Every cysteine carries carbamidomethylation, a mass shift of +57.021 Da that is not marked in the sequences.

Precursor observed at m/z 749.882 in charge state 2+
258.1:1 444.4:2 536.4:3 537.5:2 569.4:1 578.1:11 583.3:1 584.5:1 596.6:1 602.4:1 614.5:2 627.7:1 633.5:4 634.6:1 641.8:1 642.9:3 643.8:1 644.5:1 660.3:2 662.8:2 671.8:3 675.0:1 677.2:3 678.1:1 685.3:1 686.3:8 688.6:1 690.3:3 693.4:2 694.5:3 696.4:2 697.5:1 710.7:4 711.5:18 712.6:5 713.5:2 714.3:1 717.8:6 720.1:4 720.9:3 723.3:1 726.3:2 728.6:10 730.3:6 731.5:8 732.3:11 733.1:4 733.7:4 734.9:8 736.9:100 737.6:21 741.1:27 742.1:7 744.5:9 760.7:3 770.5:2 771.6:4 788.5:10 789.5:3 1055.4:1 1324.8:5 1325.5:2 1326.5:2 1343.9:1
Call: KSEHNDQSEIRR (very high, 99%)
PTMs: none
Calculated monoisotopic mass: 1497.7284 Da
Backbone bonds with an ion: 3 of 11
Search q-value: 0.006
Taxon: Mus musculus
Measured neutral mass: 1497.749 Da
Stretches of unproven order: K1-E3, H4-D6, Q7-R11
Assigned peaks: [(578.1, "y9^2+"), (633.5, "y10-18^2+"), (694.5, "b6-17"), (711.5, "b6"), (712.6, "b6 13C"), (741.1, "prec-18^2+"), (770.5, "y6-18"), (771.6, "y6-17"), (788.5, "y6"), (789.5, "y6 13C"), (1324.8, "b11")]

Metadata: Taxon: Mus musculus. The sample: run type: fraction series; material: bone marrow-derived macrophage conditioned medium; medium: serum-free medium; time: 24 hours culture; extract: SDS-PAGE gel slices, in-gel trypsin digest. Peptides were produced with trypsin as the protease. Analysis was carried out on LTQ Orbitrap. Fragment m/z values are accurate only to about 0.5.